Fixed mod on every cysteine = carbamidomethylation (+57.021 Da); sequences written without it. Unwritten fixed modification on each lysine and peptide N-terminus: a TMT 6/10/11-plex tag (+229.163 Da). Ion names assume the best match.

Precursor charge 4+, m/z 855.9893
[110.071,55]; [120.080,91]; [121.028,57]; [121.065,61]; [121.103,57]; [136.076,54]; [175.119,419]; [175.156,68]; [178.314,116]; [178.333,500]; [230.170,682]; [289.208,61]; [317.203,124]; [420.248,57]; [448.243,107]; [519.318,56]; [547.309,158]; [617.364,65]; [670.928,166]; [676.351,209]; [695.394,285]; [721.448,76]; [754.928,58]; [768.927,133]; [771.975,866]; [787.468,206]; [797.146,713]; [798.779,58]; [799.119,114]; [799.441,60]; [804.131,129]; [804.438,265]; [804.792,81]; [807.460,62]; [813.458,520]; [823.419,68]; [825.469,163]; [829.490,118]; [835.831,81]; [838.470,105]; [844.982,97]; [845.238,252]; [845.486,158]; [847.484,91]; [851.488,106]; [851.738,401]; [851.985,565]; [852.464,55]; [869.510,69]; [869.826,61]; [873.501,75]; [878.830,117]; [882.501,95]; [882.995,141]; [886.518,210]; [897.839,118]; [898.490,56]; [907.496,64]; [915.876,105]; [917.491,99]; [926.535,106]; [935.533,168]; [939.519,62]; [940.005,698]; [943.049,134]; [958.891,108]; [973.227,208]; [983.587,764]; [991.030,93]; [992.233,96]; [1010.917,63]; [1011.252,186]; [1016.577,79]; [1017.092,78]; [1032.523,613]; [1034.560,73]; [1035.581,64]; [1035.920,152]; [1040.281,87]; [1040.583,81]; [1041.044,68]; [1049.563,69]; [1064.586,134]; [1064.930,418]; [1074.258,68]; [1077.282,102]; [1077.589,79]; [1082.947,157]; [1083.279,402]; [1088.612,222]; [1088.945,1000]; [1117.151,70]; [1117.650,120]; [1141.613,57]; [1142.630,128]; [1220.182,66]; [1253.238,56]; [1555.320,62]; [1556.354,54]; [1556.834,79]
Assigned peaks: 175.119: y_1; 617.364: y_5; 787.468: y_7; 983.587: y_9; 670.928: y_10++; 721.448: y_11++; 771.975: y_12++; 829.490: y_13++; 943.049: y_15++; 1016.577: y_16++; 797.146: y_17+++; 915.876: y_20+++; 958.891: y_21+++; 1035.581: y_23+++; 317.203: b_1; 448.243: b_2; 547.309: b_3; 676.351: b_4; 917.491: b_6; 1032.523: b_7; 695.394: b_8++; 768.927: b_9++; 825.469: b_10++; 882.501: b_11++; 940.005: b_12++; 1041.044: b_14++; 813.458: b_15+++; 878.830: b_17+++; 897.839: b_18+++; 935.533: b_19+++; 973.227: b_20+++; 1010.917: b_21+++; 1082.947: b_23+++; 869.510: y_8-NH3; 289.208: a_1; 420.248: a_2; 519.318: a_3; 851.488: parent-H2O++++; 851.738: parent-NH3++++; 120.080: imm F; 230.170: tag ion; 851.985: parent-NH3++++ 13C; 882.995: b_11++ 13C; 1011.252: b_21+++ 13C; 1035.920: y_23+++ 13C; 1083.279: b_23+++ 13C
Ranked matches:
1. SMVEQLDKFLNDTTKPVGLLLSER (secure)
PTMs: only the fixed ones; Elemental formula: C144[13C]12H261N34[15N]3O45S; Monoisotopic mass: 3419.9307 Da; Error: -0.8 ppm; Backbone bonds with an ion: 20 of 23; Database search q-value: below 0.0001; Order not shown by the fragments: Q5-L6, P16-V17, S22-E23

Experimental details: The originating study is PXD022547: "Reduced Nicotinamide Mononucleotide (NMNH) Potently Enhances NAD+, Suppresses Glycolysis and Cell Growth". The sample was taken from Homo sapiens. Recorded for this sample: material: cultured cells. The enzyme used for digestion was trypsin. MS/MS on Orbitrap Fusion Lumos, fragmentation by HCD.